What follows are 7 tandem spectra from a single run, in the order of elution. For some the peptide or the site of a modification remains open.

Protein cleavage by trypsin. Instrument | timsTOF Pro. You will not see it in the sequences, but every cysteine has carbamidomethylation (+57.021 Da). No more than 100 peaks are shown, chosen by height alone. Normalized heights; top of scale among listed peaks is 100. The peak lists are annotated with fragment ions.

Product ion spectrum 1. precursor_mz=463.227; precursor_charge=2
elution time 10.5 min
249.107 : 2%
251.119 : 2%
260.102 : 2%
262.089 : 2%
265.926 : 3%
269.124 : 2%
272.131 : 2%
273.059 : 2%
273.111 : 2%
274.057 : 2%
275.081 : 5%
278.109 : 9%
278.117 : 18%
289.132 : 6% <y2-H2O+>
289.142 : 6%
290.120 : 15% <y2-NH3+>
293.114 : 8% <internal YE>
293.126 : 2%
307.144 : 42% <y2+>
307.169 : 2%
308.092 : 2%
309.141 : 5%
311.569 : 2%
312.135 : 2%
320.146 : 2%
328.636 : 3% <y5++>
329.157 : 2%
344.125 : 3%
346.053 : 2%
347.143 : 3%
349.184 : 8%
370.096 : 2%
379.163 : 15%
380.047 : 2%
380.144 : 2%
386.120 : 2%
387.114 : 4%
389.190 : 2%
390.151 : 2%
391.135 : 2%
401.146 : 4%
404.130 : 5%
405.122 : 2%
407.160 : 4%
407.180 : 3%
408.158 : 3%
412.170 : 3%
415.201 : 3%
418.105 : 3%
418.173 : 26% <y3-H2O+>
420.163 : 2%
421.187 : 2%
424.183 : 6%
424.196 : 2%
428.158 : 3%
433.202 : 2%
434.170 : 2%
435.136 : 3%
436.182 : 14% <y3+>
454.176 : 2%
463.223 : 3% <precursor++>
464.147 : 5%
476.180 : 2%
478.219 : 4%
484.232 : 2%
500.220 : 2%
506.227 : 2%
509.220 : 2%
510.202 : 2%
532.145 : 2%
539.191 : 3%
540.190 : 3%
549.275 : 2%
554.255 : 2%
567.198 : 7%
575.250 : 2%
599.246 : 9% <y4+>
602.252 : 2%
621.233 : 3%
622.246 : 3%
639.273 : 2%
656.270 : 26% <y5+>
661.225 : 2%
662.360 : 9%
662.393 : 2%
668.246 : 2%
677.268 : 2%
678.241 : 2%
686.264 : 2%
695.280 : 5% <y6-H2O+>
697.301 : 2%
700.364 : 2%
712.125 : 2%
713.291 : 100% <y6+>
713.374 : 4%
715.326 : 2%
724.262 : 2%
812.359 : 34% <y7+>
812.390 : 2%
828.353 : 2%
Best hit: IVGGYECK
Confidence: very high

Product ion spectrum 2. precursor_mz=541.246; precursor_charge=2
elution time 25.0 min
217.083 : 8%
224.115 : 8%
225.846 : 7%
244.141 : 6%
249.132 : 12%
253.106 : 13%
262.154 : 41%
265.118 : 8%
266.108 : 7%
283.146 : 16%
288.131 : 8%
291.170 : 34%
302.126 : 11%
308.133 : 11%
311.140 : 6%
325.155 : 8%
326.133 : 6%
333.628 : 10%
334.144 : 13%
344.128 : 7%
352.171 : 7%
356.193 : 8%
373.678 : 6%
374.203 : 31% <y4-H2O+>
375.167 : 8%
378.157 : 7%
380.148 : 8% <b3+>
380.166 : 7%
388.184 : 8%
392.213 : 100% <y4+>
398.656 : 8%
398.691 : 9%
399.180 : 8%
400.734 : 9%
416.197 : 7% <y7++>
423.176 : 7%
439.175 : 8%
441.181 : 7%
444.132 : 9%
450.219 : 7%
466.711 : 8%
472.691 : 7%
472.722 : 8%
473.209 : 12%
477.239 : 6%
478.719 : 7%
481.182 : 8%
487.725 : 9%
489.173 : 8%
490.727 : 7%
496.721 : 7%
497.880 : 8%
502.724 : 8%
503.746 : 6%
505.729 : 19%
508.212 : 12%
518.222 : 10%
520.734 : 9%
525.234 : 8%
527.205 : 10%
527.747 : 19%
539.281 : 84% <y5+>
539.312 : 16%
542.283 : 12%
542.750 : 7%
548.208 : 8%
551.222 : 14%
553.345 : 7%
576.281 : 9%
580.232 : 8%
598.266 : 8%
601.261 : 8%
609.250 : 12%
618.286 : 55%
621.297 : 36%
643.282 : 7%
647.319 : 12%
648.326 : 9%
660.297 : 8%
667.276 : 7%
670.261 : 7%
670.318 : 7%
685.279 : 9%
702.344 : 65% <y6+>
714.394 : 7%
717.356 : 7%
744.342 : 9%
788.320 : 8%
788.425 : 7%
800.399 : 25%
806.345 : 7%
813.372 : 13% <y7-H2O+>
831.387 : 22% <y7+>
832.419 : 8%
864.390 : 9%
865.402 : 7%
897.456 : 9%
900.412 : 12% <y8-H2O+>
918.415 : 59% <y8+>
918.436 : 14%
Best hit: YSEYFTGSK
Confidence: very high

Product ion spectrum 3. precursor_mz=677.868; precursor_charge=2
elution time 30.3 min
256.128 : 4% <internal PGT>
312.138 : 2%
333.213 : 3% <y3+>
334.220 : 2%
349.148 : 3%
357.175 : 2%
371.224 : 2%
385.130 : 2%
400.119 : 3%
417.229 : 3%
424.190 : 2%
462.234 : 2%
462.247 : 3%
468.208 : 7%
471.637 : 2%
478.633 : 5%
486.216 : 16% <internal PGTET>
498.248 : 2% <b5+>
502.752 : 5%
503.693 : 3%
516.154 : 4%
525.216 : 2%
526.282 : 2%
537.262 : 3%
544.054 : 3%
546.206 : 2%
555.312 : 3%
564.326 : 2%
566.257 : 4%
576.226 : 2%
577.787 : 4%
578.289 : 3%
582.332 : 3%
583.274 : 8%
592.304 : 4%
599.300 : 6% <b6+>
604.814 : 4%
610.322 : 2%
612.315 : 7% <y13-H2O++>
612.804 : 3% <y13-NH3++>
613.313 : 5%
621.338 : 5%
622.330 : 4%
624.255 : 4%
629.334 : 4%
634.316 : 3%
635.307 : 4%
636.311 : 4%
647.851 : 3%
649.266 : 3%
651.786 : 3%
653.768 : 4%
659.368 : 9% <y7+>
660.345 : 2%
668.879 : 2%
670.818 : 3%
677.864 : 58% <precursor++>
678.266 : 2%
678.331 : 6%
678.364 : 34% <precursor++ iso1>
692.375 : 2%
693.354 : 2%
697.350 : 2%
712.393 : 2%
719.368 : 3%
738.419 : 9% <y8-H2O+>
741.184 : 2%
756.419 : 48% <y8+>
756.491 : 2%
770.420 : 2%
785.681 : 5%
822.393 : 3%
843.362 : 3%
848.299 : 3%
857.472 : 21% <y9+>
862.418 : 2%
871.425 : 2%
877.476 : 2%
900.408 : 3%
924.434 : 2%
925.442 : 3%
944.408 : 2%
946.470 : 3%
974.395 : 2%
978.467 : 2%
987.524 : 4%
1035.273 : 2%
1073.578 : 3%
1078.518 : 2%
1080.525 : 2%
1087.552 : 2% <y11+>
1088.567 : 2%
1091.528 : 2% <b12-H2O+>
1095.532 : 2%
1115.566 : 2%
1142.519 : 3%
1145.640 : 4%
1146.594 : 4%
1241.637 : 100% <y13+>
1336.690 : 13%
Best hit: IPGTETPPGTASVK
Confidence: very high

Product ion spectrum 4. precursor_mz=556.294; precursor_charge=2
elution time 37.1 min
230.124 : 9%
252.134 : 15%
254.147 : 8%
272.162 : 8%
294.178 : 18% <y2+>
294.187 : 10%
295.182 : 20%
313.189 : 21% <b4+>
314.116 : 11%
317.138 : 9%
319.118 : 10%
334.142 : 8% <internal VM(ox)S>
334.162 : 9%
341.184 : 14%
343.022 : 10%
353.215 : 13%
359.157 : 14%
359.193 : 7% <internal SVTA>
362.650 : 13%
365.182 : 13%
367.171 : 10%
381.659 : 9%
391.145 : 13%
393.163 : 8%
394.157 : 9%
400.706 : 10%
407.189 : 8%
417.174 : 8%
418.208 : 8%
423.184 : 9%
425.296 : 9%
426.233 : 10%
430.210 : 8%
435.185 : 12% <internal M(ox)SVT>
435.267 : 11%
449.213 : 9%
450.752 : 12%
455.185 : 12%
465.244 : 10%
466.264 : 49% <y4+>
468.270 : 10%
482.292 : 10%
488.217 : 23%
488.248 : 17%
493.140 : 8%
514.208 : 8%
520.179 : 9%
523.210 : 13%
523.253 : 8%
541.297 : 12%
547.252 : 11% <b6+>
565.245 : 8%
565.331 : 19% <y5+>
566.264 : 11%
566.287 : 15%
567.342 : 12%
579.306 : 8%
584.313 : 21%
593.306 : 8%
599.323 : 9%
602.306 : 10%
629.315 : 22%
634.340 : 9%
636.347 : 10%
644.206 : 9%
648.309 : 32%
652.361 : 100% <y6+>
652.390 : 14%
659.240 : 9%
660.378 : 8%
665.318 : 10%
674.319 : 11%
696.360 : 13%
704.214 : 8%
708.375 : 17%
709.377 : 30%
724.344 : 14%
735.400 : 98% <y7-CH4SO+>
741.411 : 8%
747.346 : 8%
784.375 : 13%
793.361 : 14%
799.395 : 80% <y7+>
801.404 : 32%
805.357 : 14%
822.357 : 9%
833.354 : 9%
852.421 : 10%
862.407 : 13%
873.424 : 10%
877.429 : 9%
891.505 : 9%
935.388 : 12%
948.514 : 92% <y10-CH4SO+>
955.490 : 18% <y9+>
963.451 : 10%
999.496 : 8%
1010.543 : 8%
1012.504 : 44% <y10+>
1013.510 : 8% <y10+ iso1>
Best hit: VGGVM(ox)SVTAFK
Confidence: very high

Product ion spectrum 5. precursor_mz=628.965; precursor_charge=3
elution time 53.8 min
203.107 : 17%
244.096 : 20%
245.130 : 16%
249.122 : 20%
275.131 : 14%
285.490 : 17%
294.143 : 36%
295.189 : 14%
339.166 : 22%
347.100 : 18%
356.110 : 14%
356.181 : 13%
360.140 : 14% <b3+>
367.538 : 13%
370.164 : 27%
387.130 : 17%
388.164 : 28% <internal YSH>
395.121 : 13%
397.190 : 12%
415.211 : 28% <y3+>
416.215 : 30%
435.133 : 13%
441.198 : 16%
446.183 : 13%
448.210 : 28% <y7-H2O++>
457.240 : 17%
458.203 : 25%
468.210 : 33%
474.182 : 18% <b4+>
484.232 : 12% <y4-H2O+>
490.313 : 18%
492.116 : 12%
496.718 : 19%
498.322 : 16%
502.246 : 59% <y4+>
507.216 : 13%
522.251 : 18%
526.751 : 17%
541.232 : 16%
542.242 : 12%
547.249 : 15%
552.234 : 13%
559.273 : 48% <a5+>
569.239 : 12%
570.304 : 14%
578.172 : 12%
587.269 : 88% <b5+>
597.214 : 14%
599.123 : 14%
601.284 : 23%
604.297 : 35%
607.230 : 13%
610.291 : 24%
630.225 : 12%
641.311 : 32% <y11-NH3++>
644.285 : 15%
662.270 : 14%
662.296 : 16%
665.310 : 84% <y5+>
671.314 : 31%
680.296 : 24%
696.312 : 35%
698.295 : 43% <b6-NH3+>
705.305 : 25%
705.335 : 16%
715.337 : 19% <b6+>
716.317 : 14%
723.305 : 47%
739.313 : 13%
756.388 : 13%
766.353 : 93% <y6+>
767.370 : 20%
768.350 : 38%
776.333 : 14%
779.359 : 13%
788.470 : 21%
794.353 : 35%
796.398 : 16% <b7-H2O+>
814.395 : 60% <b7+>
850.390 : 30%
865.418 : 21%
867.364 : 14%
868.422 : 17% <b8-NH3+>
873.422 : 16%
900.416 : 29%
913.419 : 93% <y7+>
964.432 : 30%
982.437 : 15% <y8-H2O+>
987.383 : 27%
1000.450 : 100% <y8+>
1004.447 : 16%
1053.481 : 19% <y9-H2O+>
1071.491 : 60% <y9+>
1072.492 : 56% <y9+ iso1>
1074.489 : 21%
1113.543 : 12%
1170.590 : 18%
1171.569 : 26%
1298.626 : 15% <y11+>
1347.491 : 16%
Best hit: TEENLQVASFTYSHMK
Confidence: very high

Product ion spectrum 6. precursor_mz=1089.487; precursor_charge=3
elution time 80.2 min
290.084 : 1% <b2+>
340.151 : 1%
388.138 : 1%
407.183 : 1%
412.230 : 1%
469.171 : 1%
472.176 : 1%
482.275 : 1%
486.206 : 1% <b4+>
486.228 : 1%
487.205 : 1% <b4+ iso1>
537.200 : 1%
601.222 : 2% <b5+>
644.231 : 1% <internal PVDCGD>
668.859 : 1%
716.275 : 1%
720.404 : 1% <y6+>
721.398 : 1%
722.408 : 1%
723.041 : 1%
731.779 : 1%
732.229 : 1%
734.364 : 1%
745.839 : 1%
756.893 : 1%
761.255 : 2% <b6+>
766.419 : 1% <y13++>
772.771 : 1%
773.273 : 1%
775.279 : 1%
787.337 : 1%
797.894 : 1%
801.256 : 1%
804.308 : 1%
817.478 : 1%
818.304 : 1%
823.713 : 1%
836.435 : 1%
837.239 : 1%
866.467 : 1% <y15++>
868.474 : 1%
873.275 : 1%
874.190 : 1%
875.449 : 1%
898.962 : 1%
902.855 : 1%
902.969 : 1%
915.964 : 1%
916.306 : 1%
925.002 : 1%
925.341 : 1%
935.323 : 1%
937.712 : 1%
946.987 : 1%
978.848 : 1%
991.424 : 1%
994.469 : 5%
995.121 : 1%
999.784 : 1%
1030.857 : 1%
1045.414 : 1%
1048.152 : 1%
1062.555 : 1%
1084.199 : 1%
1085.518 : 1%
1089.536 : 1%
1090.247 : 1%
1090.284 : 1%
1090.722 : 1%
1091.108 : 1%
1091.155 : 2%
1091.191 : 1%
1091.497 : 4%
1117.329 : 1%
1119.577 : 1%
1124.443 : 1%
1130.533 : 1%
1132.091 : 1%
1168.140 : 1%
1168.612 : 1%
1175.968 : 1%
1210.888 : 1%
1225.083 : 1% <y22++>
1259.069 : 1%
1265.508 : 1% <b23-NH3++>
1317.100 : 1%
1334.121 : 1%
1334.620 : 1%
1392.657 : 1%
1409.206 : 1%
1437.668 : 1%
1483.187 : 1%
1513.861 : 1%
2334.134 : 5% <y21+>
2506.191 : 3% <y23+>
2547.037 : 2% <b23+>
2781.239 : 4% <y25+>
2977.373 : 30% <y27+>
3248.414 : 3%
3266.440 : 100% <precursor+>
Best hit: CEPVDCGDPDTSSDEALQLVDKDPSTLFR
Confidence: low

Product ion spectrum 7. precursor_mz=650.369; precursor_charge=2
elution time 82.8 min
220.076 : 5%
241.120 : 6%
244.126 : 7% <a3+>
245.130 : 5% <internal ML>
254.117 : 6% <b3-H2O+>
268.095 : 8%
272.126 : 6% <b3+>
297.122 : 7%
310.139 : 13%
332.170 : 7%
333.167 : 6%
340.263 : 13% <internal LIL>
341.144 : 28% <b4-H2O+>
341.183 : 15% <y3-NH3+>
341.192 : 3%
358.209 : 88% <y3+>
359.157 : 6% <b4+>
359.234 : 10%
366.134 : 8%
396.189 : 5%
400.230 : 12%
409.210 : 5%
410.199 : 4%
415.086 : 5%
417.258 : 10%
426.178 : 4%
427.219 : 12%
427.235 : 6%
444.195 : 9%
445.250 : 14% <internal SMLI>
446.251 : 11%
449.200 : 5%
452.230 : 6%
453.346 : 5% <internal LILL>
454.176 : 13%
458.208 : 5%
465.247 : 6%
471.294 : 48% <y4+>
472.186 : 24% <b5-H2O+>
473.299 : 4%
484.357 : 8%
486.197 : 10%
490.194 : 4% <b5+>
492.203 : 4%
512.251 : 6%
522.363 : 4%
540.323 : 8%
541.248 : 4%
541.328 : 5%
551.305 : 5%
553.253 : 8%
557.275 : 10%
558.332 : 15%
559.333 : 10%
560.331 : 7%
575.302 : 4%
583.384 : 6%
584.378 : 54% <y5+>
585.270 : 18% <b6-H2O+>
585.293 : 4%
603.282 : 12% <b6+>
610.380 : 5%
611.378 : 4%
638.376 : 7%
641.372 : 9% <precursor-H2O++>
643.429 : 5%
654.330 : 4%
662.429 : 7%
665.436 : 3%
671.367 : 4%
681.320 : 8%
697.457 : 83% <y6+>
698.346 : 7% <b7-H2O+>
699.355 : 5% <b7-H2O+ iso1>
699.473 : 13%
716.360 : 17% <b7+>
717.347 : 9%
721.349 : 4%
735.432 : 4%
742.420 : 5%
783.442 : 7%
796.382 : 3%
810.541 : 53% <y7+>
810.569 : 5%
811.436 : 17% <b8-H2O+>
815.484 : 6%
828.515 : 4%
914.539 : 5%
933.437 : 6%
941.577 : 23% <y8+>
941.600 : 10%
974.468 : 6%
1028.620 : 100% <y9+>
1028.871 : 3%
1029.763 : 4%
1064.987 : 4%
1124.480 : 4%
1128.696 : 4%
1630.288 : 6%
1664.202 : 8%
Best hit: DGVSMLILLPNK
Confidence: very high